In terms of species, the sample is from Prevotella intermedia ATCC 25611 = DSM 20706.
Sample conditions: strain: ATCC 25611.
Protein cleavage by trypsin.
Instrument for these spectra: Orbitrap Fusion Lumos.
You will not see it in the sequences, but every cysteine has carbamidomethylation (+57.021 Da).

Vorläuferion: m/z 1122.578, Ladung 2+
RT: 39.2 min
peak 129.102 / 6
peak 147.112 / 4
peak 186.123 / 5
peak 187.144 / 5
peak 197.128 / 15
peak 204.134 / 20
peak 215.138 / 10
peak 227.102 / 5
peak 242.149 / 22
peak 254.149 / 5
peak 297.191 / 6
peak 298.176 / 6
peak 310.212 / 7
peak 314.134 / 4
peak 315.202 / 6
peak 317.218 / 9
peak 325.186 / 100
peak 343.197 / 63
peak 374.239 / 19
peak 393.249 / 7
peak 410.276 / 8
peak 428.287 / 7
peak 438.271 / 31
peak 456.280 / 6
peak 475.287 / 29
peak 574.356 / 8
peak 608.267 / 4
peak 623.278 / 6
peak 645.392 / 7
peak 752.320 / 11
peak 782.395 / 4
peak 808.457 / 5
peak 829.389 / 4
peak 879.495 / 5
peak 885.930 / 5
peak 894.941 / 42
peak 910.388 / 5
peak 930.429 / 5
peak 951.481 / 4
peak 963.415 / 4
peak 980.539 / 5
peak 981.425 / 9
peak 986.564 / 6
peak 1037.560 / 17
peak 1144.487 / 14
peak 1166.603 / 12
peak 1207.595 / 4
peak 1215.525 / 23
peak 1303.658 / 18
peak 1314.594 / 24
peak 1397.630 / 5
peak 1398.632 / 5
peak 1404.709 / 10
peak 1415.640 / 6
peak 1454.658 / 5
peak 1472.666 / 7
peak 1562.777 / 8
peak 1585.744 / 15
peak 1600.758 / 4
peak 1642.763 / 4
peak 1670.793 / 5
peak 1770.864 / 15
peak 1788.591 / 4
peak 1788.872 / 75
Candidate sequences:
* GALTIPESATHEGTAYAVTGIGK	0.80
* GTLAIPESATHEGTAYAVTGIGK	0.15
Neutral mass: 2243.141 Da
Annotated peaks under the best match:
- y1, 147.112
- y2, 204.134
- y3, 317.218
- y4, 374.239
- y5, 475.287
- y6, 574.356
- y7, 645.392
- y8, 808.457
- y9, 879.495
- y10, 980.539
- y11, 1037.560
- y12, 1166.603
- y13, 1303.658
- y14, 1404.709
- y16, 1562.777
- y18, 1788.872
- y18^2+, 894.941
- y19^2+, 951.481
- b3, 242.149
- b4, 343.197
- b5, 456.280
- b12, 1207.595
- b17, 1670.793
- y1-18, 129.102
- y2-18, 186.123
- y18-18, 1770.864
- y18-18^2+, 885.930
- b4-18, 325.186
- b5-18, 438.271
- a4, 315.202
- a5, 428.287
- int(LT-28), 187.144
- int(LT-18), 197.128
- int(LT), 215.138
- int(PE), 227.102
- int(PES), 314.134
- int(PESATH), 623.278